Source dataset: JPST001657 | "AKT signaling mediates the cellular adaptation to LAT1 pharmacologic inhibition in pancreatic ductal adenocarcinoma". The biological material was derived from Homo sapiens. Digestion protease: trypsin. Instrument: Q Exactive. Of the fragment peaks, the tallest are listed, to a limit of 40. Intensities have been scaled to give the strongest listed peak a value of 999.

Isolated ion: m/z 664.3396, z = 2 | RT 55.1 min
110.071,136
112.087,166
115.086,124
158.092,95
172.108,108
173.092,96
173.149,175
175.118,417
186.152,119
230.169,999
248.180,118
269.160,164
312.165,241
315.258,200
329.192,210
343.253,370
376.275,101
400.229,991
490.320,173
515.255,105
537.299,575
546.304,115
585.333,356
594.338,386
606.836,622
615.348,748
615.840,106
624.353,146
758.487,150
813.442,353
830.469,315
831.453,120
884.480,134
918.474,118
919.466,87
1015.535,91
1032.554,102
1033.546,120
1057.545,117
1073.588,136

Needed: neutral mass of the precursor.
With 1.00728 as the proton mass, (m/z − 1.00728) × 2 = 1326.665 Da.

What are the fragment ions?
* 175.118 = y1
* 329.192 = y3
* 400.229 = y4
* 515.255 = y5
* 343.253 = b1
* 490.320 = b2
* 158.092 = y1-NH3
* 312.165 = y3-NH3
* 830.469 = b5-H3PO4
* 315.258 = a1
* 615.348 = precursor-H3PO4(2+)
* 112.087 = imm. R-NH3
* 230.169 = intact tag

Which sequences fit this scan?
(tmt)-LFS(ph)RDAPGR
Estimated probability: 0.99

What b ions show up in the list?
b1 and b2.